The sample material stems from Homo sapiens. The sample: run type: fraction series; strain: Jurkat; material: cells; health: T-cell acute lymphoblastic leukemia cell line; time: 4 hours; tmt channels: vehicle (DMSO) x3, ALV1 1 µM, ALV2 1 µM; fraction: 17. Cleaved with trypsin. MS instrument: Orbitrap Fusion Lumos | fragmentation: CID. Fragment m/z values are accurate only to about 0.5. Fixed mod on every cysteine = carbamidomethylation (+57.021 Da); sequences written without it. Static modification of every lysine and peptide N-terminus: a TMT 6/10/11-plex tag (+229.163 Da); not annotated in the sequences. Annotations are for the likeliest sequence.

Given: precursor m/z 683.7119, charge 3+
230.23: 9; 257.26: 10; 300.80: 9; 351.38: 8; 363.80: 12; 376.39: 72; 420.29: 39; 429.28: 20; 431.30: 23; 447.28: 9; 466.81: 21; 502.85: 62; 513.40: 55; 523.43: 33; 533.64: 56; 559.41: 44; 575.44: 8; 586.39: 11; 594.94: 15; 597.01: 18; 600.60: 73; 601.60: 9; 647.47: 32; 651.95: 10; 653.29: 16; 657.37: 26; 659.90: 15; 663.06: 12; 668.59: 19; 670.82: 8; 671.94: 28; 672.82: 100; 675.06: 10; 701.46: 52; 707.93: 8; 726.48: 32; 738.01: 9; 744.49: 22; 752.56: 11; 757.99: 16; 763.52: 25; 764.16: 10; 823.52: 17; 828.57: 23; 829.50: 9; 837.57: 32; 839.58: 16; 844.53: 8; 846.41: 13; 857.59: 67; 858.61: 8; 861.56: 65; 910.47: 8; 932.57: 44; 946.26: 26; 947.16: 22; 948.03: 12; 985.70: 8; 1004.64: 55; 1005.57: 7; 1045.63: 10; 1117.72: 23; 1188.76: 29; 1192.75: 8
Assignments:
- y1 +K, 376.39
- y2 +H, 513.40
- y2++, 257.26
- y3 +S, 600.60
- y3++, 300.80
- y4 +T, 701.46
- y4++, 351.38
- y5 +C, 861.56
- y5++, 431.30
- y6 +A, 932.57
- y6++, 466.81
- y7 +L, 1045.63
- y7++, 523.43
- y8 +F, 1192.75
- y8++, 597.01
- y9++ +I, 653.29
- b3 +DQL, 586.39
- b4 +A, 657.37
- b5 +S, 744.49
- b6 +I, 857.59
- b7 +F, 1004.64
- b7++, 502.85
- b8 +L, 1117.72
- b8++, 559.41
- b9 +A, 1188.76
- b9++, 594.94
- b10++ +C, 675.06
- b13++ +TSH, 837.57
- b5-H2O, 726.48
- b6-H2O, 839.58
- b13-H2O++, 828.57
- y3 iso1, 601.60
- b6 iso1, 858.61
- b7 iso1, 1005.57
Candidate sequences:
- DQLASIFLACTSHK (99%)
Modifications: only the fixed ones
Elemental formula: C85[13C]8H151N21[15N]2O26S
Calculated mass: 2048.1130 Da
Precursor mass error: +0.4 ppm
Cleavages seen: 11 of 13
Protein: Probable ATP-dependent RNA helicase DDX52 (DDX52, Q9Y2R4)
Organism: Homo sapiens
Observed mass: 2048.114 Da
Stretches of unproven order: D1-L3